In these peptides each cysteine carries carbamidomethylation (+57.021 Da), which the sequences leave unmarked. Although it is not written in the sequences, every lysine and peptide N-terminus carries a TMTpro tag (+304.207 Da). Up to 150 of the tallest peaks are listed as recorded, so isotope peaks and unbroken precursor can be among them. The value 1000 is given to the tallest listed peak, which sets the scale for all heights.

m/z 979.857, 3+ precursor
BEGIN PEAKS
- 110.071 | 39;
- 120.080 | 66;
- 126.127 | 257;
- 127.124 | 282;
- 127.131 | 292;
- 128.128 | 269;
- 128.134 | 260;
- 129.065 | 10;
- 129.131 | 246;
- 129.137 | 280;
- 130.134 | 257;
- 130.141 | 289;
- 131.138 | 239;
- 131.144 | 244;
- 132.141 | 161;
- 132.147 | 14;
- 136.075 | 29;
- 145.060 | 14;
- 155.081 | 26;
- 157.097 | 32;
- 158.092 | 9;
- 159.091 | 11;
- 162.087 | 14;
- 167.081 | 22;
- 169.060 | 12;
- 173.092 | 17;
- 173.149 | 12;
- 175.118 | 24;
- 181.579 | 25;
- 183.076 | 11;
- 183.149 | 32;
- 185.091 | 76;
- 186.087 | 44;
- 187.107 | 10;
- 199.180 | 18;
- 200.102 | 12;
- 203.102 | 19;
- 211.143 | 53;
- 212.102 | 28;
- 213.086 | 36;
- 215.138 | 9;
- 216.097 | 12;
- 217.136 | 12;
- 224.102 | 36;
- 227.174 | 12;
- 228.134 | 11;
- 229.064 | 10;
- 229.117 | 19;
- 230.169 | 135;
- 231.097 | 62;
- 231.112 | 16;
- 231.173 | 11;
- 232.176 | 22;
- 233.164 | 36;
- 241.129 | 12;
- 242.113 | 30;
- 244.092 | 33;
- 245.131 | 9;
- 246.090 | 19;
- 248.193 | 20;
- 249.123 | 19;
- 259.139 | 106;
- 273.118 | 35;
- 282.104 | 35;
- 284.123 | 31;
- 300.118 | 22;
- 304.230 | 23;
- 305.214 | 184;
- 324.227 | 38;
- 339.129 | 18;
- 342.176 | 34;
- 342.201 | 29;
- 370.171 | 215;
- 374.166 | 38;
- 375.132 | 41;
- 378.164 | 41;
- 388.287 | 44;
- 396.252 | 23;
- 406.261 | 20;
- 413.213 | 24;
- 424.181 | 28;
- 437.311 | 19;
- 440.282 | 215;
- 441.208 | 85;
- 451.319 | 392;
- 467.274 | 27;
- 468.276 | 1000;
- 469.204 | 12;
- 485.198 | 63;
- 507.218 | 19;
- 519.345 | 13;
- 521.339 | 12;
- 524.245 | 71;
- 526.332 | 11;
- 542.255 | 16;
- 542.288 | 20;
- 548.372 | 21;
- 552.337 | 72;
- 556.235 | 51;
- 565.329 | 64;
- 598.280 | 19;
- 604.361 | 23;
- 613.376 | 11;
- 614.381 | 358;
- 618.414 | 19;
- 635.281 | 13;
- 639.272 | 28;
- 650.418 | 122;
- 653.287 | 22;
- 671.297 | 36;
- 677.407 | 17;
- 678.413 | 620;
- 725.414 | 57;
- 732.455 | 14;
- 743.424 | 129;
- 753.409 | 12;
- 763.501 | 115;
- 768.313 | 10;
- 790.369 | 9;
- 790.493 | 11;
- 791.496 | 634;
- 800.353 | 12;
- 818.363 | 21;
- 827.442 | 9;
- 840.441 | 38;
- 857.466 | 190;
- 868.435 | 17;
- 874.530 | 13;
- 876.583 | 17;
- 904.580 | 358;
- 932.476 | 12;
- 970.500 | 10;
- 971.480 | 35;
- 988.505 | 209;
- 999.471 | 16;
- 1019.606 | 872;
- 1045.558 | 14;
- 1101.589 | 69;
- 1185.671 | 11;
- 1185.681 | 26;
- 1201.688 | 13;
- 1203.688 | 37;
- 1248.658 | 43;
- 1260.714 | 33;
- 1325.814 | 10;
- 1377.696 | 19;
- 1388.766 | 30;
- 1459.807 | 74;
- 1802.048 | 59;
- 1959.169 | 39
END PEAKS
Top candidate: YPLIIDPSGQATEFIMNEYK, confident
Formula: C123[13C]14H211N25[15N]4O39S
Theoretical neutral mass: 2936.5491 Da
Matched intensity: 86%
Bond coverage: 18 of 19
Stretches of unproven order: P7-S8
Peak labels:
- 120.08: imm. F
- 126.13: tag reporter
- 127.12: tag reporter
- 127.13: tag reporter
- 128.13: tag reporter
- 128.13: tag reporter
- 129.13: tag reporter
- 129.14: tag reporter
- 130.13: tag reporter
- 130.14: tag reporter
- 131.14: tag reporter
- 131.14: tag reporter
- 132.14: tag reporter
- 132.15: tag reporter
- 136.08: imm. Y
- 145.06: int SG
- 155.08: int AT-H2O
- 157.10: int PS-CO
- 158.09: int GQ-CO
- 167.08: int PS-H2O
- 173.09: int AT
- 183.15: int PL-CO
- 185.09: int PS
- 186.09: int GQ
- 199.18: int LI-CO
- 200.10: int QA
- 203.10: int TE-CO
- 211.14: int PL
- 213.09: int DP
- 216.10: int NE-CO
- 217.14: int IM-CO
- 224.10: int PSG-H2O
- 227.17: int LI
- 229.12: int ID
- 231.10: int TE
- 242.11: int PSG
- 244.09: int NE
- 245.13: int IM
- 246.09: int MN
- 273.12: int SGQ
- 300.12: int DPS
- 305.21: intact tag
- 324.23: int PLI
- 342.20: int IID
- 370.17: int PSGQ
- 375.13: int MNE
- 378.16: int TEF
- 437.31: int PLII
- 440.28: a1+
- 441.21: int PSGQA
- 451.32: y1+
- 468.28: b1+
- 542.26: int PSGQAT
- 542.29: y6-H2O++
- 552.34: int PLIID
- 565.33: b2+
- 614.38: y2+
- 650.42: a3+
- 678.41: b3+
- 725.41: y3-H2O+
- 743.42: y3+
- 763.50: a4+
- 791.50: b4+
- 840.44: y4-NH3+
- 857.47: y4+
- 876.58: a5+
- 904.58: b5+
- 970.50: y5-H2O+
- 971.48: y5-NH3+
- 988.51: y5+
- 1019.61: b6+
- 1101.59: y6+
- 1185.68: b8-H2O+
- 1203.69: b8+
- 1248.66: y7+
- 1260.71: b9+
- 1377.70: y8+
- 1388.77: b10+
- 1459.81: b11+

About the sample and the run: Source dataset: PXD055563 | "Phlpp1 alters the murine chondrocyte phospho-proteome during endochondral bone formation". The sample under study is from Mus musculus. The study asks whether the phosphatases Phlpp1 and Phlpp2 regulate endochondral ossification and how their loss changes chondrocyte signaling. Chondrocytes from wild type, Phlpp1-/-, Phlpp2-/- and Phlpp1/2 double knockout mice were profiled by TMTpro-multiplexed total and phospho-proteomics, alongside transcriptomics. Sample conditions: material: chondrocytes; extract: total protein (unenriched); fraction: 10. The sample was digested using trypsin. Instrument for these spectra: Orbitrap Fusion Lumos.